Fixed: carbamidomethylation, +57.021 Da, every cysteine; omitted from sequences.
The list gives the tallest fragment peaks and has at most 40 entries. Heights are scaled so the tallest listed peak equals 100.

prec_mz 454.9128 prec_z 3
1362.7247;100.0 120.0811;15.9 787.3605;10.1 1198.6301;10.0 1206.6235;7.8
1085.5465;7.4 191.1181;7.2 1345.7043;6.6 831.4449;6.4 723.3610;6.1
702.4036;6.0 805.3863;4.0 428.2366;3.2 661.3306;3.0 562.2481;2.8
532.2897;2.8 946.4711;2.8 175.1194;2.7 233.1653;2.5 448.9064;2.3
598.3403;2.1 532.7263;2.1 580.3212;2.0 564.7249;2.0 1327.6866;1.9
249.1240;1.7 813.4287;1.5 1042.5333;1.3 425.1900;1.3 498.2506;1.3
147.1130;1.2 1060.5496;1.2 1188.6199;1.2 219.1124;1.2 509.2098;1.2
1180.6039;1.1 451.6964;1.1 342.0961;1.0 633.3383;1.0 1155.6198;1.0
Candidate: FLRDESGLNRR (99%)
Modifications: none; Molecular formula: C57H95N21O18; Theoretical neutral mass: 1361.7164 Da; Bond coverage: 5 of 10; Measured neutral mass: 1361.717 Da
Peak identities:
1362.7247;100.0(precursor) 120.0811;15.9(F immonium) 787.3605;10.1(?) 1198.6301;10.0(y10-NH3) 1206.6235;7.8(?)
1085.5465;7.4(y9-NH3) 191.1181;7.2(?) 1345.7043;6.6(?) 831.4449;6.4(y7) 723.3610;6.1(?)
702.4036;6.0(y6) 805.3863;4.0(b7) 428.2366;3.2(y3-NH3) 661.3306;3.0(b5) 562.2481;2.8(?)
532.2897;2.8(b4) 946.4711;2.8(y8) 175.1194;2.7(y1) 233.1653;2.5(a2) 448.9064;2.3(precursor-H2O+++)
598.3403;2.1(y5-NH3) 532.7263;2.1(?) 580.3212;2.0(?) 564.7249;2.0(?) 1327.6866;1.9(?)
249.1240;1.7(?) 813.4287;1.5(y7-H2O) 1042.5333;1.3(?) 425.1900;1.3(?) 498.2506;1.3(?)
147.1130;1.2(?) 1060.5496;1.2(?) 1188.6199;1.2(b10) 219.1124;1.2(?) 509.2098;1.2(?)
1180.6039;1.1(?) 451.6964;1.1(?) 342.0961;1.0(?) 633.3383;1.0(a5) 1155.6198;1.0(?)

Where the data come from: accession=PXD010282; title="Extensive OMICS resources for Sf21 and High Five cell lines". The study's record names Spodoptera frugiperda and Trichoplusia ni. Sample conditions: strain: High Five; material: cells; extract: tryptic peptides, high pH reversed-phase prefractionated; method: MaxQuant Andromeda peak list, HCD FTMS. Digestion of the proteins employed trypsin. Charge deconvolution was applied to those fragments whose charge was readable.